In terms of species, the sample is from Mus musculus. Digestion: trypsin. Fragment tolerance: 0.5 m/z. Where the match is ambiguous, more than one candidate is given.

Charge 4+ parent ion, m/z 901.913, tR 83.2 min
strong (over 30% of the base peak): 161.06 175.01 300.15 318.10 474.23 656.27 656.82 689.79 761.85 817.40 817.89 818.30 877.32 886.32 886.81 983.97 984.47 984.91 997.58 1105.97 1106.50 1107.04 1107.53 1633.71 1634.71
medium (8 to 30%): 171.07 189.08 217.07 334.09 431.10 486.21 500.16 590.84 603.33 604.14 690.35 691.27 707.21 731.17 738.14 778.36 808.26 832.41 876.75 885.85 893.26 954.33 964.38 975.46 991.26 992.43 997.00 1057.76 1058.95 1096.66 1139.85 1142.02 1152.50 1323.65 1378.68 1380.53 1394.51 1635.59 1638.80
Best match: TSELSVKSC(+57.02)ESDAPFPVHPGTPEC(+57.02)C(+57.02)TKEGLER (confidence 99%)
Calculated monoisotopic mass: 3603.6280 Da
Share of listed intensity explained: 48%
From protein: Vitamin D-binding protein (Gc, P21614)
Location: 88-119
Taxon: Mus musculus
What each peak is:
* 161.06 = a2
* 171.07 = b2-18
* 175.01 = y1
* 189.08 = b2
* 318.10 = b3
* 431.10 = b4
* 474.23 = y4
* 500.16 = b5-18
* 603.33 = y5
* 656.27 = y17^3
* 689.79 = y11^2
* 731.17 = y6
* 817.40 = y14^2
* 832.41 = y7 or b8
* 885.85 = y15^2
* 954.33 = y25^3
* 964.38 = a9
* 983.97 = y17^2
* 992.43 = y8 or b9
* 997.00 = y26^3
* 1057.76 = y18^2
* 1058.95 = y28^3
* 1096.66 = y29^3
* 1106.50 = y19^2
* 1139.85 = y30^3
* 1142.02 = y20^2
* 1152.50 = y9
* 1323.65 = b12
* 1378.68 = y11
* 1394.51 = b13
* 1633.71 = y14
* 1634.71 = y14+i
* 1638.80 = b15